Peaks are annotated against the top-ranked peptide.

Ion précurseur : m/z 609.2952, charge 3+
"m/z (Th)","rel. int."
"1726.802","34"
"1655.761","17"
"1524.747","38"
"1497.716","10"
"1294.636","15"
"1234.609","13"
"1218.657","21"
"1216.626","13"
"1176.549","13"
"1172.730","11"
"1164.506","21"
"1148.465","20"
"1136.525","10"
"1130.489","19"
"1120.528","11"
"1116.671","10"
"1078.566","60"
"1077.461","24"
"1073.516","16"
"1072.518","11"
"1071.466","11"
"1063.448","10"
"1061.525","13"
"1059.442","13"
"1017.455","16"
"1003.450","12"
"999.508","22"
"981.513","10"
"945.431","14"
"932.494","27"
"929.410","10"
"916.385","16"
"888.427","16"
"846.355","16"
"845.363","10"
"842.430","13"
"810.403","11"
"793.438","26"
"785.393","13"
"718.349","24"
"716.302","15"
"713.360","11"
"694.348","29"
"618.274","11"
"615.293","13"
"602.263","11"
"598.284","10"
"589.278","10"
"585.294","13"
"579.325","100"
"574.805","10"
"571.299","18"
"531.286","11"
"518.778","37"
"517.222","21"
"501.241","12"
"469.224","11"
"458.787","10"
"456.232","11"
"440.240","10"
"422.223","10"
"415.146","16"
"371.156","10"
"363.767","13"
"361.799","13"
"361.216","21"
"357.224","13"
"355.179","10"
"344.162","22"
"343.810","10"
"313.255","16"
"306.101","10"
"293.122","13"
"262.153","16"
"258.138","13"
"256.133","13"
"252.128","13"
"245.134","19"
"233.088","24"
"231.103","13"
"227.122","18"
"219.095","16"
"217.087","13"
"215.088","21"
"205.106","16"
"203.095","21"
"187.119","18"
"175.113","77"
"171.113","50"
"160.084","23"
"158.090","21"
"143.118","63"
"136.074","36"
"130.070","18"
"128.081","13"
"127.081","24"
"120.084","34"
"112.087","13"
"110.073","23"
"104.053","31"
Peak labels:
y2 262.153
y3 361.216
y5 579.325
y6 694.348
y9 1078.566
y11 1294.636
y13 1524.747
y14 1655.761
y15 1726.802
b2 171.113
y1-17 158.090
y8-17 932.494
y9-17 1061.525
y10-17 1176.549
a2 143.118
imm. M 104.053
imm. R-17 112.087
imm. F 120.084
Peptide candidates:
1) VAMTETDERVDAFVSR	confident
Formula: C76H124N22O28S | Calculated mass: 1824.8676 Da | Mass error: -2.1 ppm | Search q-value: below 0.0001 | Protein: PLP-dependent aminotransferases (Cgl1103, Q8NRE6) | Location: 350-365 | Precursor neutral mass: 1824.864 Da | Order not shown by the fragments: T4-E5, T6-D7, E8-V10, A12-F13, S15-R16

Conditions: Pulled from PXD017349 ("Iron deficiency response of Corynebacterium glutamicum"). Sample organism: Corynebacterium glutamicum ATCC 13032. Sample details: strain: ATCC 13032; genotype: wild type; material: cells; medium: glucose minimal medium; time: late exponential phase; treatment: regular iron; dose: 36 µM iron. Protease used: trypsin. Spectrometer: TripleTOF 6600.